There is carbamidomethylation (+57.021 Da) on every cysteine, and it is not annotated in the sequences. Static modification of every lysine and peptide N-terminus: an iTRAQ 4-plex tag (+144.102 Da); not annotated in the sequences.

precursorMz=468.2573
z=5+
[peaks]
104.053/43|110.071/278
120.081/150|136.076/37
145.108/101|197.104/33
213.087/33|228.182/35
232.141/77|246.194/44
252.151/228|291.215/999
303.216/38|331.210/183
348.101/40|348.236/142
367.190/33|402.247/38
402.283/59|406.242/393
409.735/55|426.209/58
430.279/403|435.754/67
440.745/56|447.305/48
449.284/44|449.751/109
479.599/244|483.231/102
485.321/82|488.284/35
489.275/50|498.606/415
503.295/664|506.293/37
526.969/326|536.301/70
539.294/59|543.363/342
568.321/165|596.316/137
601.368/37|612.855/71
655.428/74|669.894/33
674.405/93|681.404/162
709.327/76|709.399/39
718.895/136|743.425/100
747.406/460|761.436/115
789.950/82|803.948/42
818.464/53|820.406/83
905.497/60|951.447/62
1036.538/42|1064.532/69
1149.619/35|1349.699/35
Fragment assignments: y1 (291.215), y2 (406.242), y3 (503.295), y3²⁺ (252.151), b1 (232.141), b2 (331.210), b3 (430.279), b4 (543.363), b5 (674.405), b6 (761.436), b7²⁺ (449.751), b8²⁺ (506.293), b10²⁺ (612.855), b12²⁺ (718.895), b12³⁺ (479.599), b13²⁺ (747.406), b13³⁺ (498.606), b14²⁺ (803.948), b14³⁺ (536.301), b6-H2O (743.425), b7-H2O²⁺ (440.745), a2 (303.216), a3 (402.283), internal PD (213.087), internal GRPD (426.209), Imm-M (104.053), Imm-H (110.071), tag ion (145.108)
Best hit: SVVLMSHLGRPDGIPMPDK
Confidence in the match: 99%
PTMs: only the fixed ones
Formula: C97[13C]6H173N27[15N]2O28S2
Calculated monoisotopic mass: 2336.2588 Da
Precursor mass error: -3.7 ppm
Source protein: Phosphoglycerate kinase 2 (Pgk2, P09041)
Location: 57-75
Taxon: Mus musculus
Order not shown by the fragments: G9-R10, P11-D12, P15-M16

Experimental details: The sample is from Mus musculus. Sample details: material: sperm; itraq mix: Cmtm4 knockout and wild type. Digestion of the proteins employed trypsin. These spectra were measured on Q Exactive.